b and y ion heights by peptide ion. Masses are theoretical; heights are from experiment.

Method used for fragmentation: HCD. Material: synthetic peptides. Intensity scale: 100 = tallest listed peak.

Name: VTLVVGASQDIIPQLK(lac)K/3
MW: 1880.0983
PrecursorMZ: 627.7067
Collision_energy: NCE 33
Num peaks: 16
147.1128 6 y1
201.1234 15 b2
314.2074 21 b3
343.2158 35 y5^2
347.2289 16 y2
413.2758 21 b4
460.3130 18 y3
512.3442 6 b5
588.3715 5 y4
640.4028 8 b7
685.4243 100 y5
798.5084 22 y6
911.5924 3 y7
970.5204 12 b10
1026.6194 4 y8
1241.7100 2 y10

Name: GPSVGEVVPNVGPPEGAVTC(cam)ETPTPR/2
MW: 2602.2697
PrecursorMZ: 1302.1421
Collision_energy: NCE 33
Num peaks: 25
155.0815 4 b2
175.1190 28 y1
242.1135 11 b3
272.1717 7 y2
341.1819 9 b4
398.2034 5 b5
470.2722 9 y4
527.2460 17 b6
571.3198 19 y5
626.3144 22 b7
725.3828 16 b8
756.3616 21 y14^2
784.8723 7 y15^2
860.3931 9 y7
961.4407 15 y8
1131.5463 6 y10
1188.5677 23 y11
1317.6104 6 y12
1414.6631 17 y13
1511.7158 46 y14
1568.7373 75 y15
1667.8058 16 y16
1781.8486 9 y17
1878.9015 100 y18
1977.9698 10 y19

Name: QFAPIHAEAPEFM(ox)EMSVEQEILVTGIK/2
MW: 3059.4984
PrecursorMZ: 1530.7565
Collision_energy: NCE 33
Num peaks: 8
147.1128 37 y1
260.1969 14 y2
317.2183 32 y3
418.2660 100 y4
517.3344 38 y5
630.4185 42 y6
1000.6037 18 y9
1159.5088 22 b20^2

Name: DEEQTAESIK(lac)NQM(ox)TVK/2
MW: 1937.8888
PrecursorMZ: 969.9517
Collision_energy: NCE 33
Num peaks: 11
245.0768 97 b2
246.1812 49 y2
374.1194 53 b3
494.2643 61 y4
603.2256 31 b5
736.3658 69 y6
936.4819 67 y7
1136.5980 100 y9
1265.6406 48 y10
1336.6777 46 y11
1437.7253 54 y12

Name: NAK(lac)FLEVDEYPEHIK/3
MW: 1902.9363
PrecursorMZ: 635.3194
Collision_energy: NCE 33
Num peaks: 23
147.1128 18 y1
186.0873 11 b2
260.1969 10 y2
312.1792 16 y5^2
386.2034 59 b3
388.2029 2 b6^2
393.7109 5 y6^2
397.2558 25 y3
495.2505 3 b8^2
526.2984 8 y4
533.2719 22 b4
623.3511 100 y5
641.3035 2 b10^2
646.3559 11 b5
775.3985 15 b6
786.4145 22 y6
874.4669 3 b7
915.4570 17 y7
989.4938 4 b8
1030.4840 46 y8
1129.5524 16 y9
1258.5950 12 y10
1371.6791 8 y11

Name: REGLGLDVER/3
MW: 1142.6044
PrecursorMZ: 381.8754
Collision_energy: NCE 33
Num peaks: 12
175.1190 62 y1
286.1510 9 b2
304.1616 32 y2
343.1725 34 b3
403.2299 42 y3
456.2565 20 b4
513.2780 100 b5
518.2569 82 y4
626.3621 6 b6
631.3409 4 y5
688.3624 7 y6
741.3890 8 b7

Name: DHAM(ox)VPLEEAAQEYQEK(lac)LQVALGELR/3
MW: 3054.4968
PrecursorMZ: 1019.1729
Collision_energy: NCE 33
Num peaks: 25
175.1190 61 y1
253.0931 21 b2
288.2030 68 y2
417.2456 21 y3
455.2104 19 b8^2
471.1656 42 b4
474.2671 63 y4
519.7317 25 b9^2
555.2502 32 b10^2
570.2341 78 b5
587.3511 57 y5
658.3882 89 y6
757.4567 60 y7
780.3709 17 b7
885.5153 100 y8
909.4135 28 b8
998.5993 84 y9
1038.4561 39 b9
1109.4932 21 b10
1180.5303 39 b11
1198.7155 35 y10
1327.7579 55 y11
1437.6315 15 b13
1455.8165 30 y12
1618.8799 18 y13

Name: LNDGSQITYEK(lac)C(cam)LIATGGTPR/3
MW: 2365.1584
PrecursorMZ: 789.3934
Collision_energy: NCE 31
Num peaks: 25
175.1190 35 y1
228.1343 21 b2
272.1717 13 y2
343.1612 4 b3
373.2194 9 y3
386.7192 5 y8^2
430.2408 16 y4
487.2147 11 b5
487.2623 35 y5
588.3100 61 y6
615.2733 15 b6
659.3471 100 y7
687.8559 100 y12^2
728.3574 13 b7
772.4312 68 y8
797.8745 1 b13^2
819.9114 2 y14^2
829.4050 5 b8
854.4166 2 b14^2
885.5153 19 y9
889.9351 4 b15^2
992.4683 8 b9
1121.5110 10 b10
1127.0444 7 y20^2
1321.6271 4 b11

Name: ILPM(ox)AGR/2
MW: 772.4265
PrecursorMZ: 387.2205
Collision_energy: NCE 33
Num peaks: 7
175.1190 22 y1
227.1754 13 b2
232.1404 8 y2
274.1365 100 y5^2
303.1775 39 y3
450.2129 42 y4
547.2657 81 y5

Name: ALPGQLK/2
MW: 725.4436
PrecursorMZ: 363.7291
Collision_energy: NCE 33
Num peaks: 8
147.1128 31 y1
185.1284 26 b2
260.1969 34 y2
271.6685 88 y5^2
282.1812 1 b3
388.2554 9 y3
445.2769 95 y4
542.3297 100 y5

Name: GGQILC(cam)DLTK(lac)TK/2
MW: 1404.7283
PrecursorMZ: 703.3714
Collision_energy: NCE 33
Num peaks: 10
115.0502 13 b2
147.1128 15 y1
243.1088 100 b3
248.1605 12 y2
356.1928 28 b4
448.2766 22 y3
469.2769 7 b5
549.3243 24 y4
662.4083 20 y5
777.4352 24 y6

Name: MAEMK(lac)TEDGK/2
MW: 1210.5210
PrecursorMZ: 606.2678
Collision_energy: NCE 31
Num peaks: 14
147.1128 70 y1
203.0849 100 b2
204.1343 53 y2
319.1612 28 y3
332.1275 66 b3
440.7077 8 y7^2
448.2038 33 y4
505.2290 3 y8^2
549.2515 71 y5
663.2841 3 b5
749.3676 62 y6
880.4081 54 y7
1009.4506 67 y8
1080.4878 50 y9

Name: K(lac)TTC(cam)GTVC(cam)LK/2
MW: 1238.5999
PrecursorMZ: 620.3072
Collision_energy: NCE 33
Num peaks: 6
147.1128 61 y1
260.1969 20 y2
302.1711 100 b2
547.2545 24 b9^2
563.2494 12 b4
620.3436 11 y5

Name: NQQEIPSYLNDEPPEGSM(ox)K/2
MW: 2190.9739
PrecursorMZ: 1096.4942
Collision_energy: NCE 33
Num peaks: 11
147.1128 7 y1
243.1088 65 b2
371.1674 53 b3
381.1802 35 y3
438.2017 11 y4
500.2100 96 b4
613.2940 13 b5
664.2971 8 y6
761.3498 100 y7
890.3924 8 y8
1579.6945 20 y14